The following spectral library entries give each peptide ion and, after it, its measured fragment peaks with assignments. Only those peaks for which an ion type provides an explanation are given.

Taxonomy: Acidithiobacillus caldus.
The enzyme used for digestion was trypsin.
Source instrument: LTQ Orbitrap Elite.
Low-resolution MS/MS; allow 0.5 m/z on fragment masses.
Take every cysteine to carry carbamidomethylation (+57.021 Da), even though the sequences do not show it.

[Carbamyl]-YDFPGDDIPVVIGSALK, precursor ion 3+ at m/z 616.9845
322.14 = 19 [b2]
441.20 = 11 [a3]
442.31 = 52 [y9^2+]
469.25 = 37 [b3]
470.25 = 11 [b3 iso1]
475.32 = 26 [y5]
532.33 = 9 [b9^2+]
556.38 = 20 [y11^2+]
588.37 = 16 [y6]
687.53 = 10 [y7]
690.97 = 100 [y14^2+]
764.49 = 35 [y15^2+]
822.03 = 33 [y16^2+]
853.38 = 15 [b7]
883.66 = 26 [y9]
884.60 = 12 [y9 iso1]
966.47 = 16 [b8]
967.51 = 9 [b8 iso1]
P(correct): 0.90